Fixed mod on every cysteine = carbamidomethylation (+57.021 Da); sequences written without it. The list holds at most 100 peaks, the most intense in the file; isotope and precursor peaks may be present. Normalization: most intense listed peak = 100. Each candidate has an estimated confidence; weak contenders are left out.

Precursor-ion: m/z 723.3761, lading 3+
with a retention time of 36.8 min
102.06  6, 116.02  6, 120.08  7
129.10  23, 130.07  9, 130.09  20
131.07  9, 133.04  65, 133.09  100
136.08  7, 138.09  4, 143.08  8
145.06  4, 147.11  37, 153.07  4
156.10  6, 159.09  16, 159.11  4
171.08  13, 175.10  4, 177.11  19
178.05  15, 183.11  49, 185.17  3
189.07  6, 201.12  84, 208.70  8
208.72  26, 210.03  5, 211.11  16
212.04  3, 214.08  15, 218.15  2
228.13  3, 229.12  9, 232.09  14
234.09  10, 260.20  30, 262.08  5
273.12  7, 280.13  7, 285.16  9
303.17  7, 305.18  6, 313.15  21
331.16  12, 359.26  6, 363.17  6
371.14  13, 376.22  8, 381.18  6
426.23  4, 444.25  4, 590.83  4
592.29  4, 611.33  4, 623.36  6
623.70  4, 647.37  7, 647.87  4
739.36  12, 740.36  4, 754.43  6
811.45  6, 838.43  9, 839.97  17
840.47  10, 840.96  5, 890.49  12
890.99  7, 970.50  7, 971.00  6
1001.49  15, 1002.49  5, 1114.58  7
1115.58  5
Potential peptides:
  EVCTGNTLITYRQSWVIK, secure
Calculated mass: 2167.1096 Da | Precursor mass error: -1.4 ppm | Explained intensity: 45% | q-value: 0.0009 | Measured neutral mass: 2167.106 Da | Stretches of unproven order: E1-V2, T7-L8, T10-W15
Peaks accounted for:
a2 201.12
imm(C(cam)) 133.04
y1 147.11
y2 260.20
y1-H2O 129.10
y1-NH3 130.09
y14++ 839.97
imm(W) 159.09
b2-H2O 211.11
b3-H2O 371.14
y15++ 890.49
y14++ iso1 840.47
b2 229.12
y15++ iso1 890.99
y16++ 970.50
imm(Y) 136.08
y10++ 647.37
int(TGN) 273.12
y3 359.26
a1 102.06
y16++ iso1 971.00
y13++ 811.45
y12++ 754.43
y14++ iso2 840.96
y9++ 590.83
y10++ iso1 647.87

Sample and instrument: The biological material was derived from Macrostomum lignano. The digest was prepared with trypsin. Which instrument and fragmentation? Q Exactive and HCD.